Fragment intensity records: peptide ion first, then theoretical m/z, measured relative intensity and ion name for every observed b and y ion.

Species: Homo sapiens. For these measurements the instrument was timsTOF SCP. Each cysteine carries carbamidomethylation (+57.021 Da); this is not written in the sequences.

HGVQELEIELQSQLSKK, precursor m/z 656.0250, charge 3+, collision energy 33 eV
275.208: 209 (y2)
276.132: 134 (b5++)
294.156: 170 (b3)
332.674: 250 (b6++)
345.711: 214 (y6++)
362.240: 328 (y3)
397.196: 252 (b7++)
409.740: 179 (y7++)
422.215: 233 (b4)
453.738: 122 (b8++)
466.282: 396 (y8++)
475.324: 261 (y4)
518.259: 281 (b9++)
530.803: 215 (y9++)
551.257: 724 (b5)
574.801: 169 (b10++)
587.346: 243 (y10++)
603.382: 193 (y5)
638.830: 130 (b11++)
651.867: 162 (y11++)
664.341: 344 (b6)
690.414: 273 (y6)
708.409: 148 (y12++)
793.384: 999 (b7)
818.473: 436 (y7)
836.959: 189 (y14++)
906.468: 78 (b8)
915.004: 181 (y16++)
931.557: 254 (y8)
1035.510: 228 (b9)
1060.600: 59 (y9)
1148.595: 123 (b10)
1173.684: 144 (y10)
1302.726: 139 (y11)

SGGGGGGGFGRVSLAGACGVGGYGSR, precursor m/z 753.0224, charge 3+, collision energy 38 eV
319.172: 384 (y3)
424.194: 984 (b11++)
456.703: 767 (y9++)
539.257: 246 (y5)
573.786: 811 (b14++)
596.279: 999 (y6)
609.305: 927 (b15++)
634.258: 449 (b9)
673.334: 405 (b17++)
752.369: 333 (y8)
912.399: 659 (y9)
914.450: 630 (y19++)
942.960: 840 (y20++)
971.471: 521 (y21++)
983.436: 601 (y10)
998.458: 840 (b24++)
999.982: 565 (y22++)
1028.493: 890 (y23++)
1057.003: 760 (y24++)
1217.602: 449 (b15)

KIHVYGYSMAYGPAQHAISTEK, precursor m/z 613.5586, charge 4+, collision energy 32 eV
464.235: 489 (y4)
474.751: 119 (b8++)
541.285: 999 (y10++)
569.796: 614 (y11++)
575.789: 445 (b10++)
577.319: 429 (y5)
641.377: 429 (b5)
648.356: 320 (y6)
651.328: 532 (y12++)
686.846: 217 (y13++)
698.398: 136 (b6)
785.415: 147 (y7)
795.883: 472 (y15++)
913.474: 255 (y8)
1138.585: 451 (y11)

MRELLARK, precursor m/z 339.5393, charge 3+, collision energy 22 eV
288.149: 334 (b2)
303.214: 451 (y2)
322.183: 331 (b5++)
374.251: 999 (y3)
417.191: 421 (b3)
443.285: 489 (y7++)
487.335: 795 (y4)
530.276: 430 (b4)
600.419: 269 (y5)
643.360: 291 (b5)

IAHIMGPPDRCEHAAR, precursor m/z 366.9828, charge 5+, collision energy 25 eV
312.170: 518 (b6++)
317.193: 999 (y3)
322.187: 682 (b3)
435.271: 445 (b4)
450.217: 621 (y7++)
454.252: 505 (y4)
556.257: 761 (y9++)
633.294: 560 (y11++)
698.814: 725 (y12++)
743.325: 481 (y6)

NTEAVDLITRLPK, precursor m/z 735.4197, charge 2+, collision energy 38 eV
216.098: 960 (b2)
244.166: 702 (y2)
345.140: 999 (b3)
416.178: 541 (b4)
513.351: 393 (y4)
515.246: 541 (b5)
614.398: 374 (y5)
630.273: 567 (b6)
727.482: 864 (y6)
840.567: 528 (y7)
856.441: 419 (b8)
955.594: 451 (y8)
957.489: 58 (b9)
1054.662: 309 (y9)
1113.590: 206 (b10)
1125.699: 541 (y10)
1254.742: 77 (y11)

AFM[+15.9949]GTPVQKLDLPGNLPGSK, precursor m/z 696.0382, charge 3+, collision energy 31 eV
234.145: 532 (y2)
366.148: 210 (b3)
385.214: 838 (y8++)
388.219: 935 (y4)
423.170: 701 (b4)
441.756: 854 (y9++)
524.217: 846 (b5)
602.805: 749 (b11++)
619.859: 781 (y12++)
659.347: 451 (b12++)
672.367: 330 (y7)
720.339: 322 (b7)
769.420: 838 (y8)
781.949: 556 (y15++)
832.473: 298 (y16++)
848.397: 346 (b8)
860.983: 999 (y17++)
882.504: 451 (y9)
934.501: 548 (y18++)
997.531: 677 (y10)

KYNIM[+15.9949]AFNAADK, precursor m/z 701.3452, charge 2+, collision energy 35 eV
262.140: 659 (y2)
333.177: 999 (y3)
404.214: 673 (y4)
518.257: 652 (y5)
519.293: 941 (b4)
665.325: 543 (y6)
737.365: 485 (b6)
883.398: 702 (y8)
884.433: 652 (b7)

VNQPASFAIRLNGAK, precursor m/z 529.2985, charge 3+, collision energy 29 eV
214.119: 649 (b2)
495.298: 757 (y9++)
538.814: 999 (y10++)
574.333: 685 (y11++)
622.859: 906 (y12++)
658.399: 357 (y6)
743.910: 885 (y14++)
771.484: 407 (y7)
989.589: 464 (y9)
1147.658: 243 (y11)
1244.711: 549 (y12)